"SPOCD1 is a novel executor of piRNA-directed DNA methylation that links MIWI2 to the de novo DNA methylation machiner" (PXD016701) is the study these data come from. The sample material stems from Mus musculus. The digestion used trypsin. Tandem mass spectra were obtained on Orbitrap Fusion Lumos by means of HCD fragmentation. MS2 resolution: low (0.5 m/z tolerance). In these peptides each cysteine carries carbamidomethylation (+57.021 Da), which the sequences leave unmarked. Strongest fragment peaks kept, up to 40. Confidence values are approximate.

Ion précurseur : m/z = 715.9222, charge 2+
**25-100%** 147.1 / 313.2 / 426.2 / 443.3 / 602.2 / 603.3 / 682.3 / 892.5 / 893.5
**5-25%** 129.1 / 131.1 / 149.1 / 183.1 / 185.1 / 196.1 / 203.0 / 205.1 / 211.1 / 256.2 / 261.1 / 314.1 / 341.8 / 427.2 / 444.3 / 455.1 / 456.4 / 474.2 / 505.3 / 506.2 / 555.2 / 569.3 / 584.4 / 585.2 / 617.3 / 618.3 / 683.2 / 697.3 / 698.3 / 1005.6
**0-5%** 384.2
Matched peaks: y1+ (147.1), y4+ (443.3), y6+ (585.2), y7+ (682.3), y7++ (341.8), y9+ (892.5), y10+ (1005.6), b2+ (185.1), b3+ (256.2), b4+ (313.2), b5+ (426.2), y1-H2O+ (129.1), b5+ isotope (427.2), y4+ isotope (444.3), y7+ isotope (683.2), y9+ isotope (893.5)
Peptide: (+42.01)-AAAGLLPLPAAPQAK
Confidence: very high
Theoretical neutral mass: 1429.8293 Da; Mass error: +0.4 ppm; Intensity explained: 61%; Cleavages seen: 9 of 14; Measured neutral mass: 1429.830 Da; Order not fixed by the main ion series: A1-A2, P7-L8, P12-A14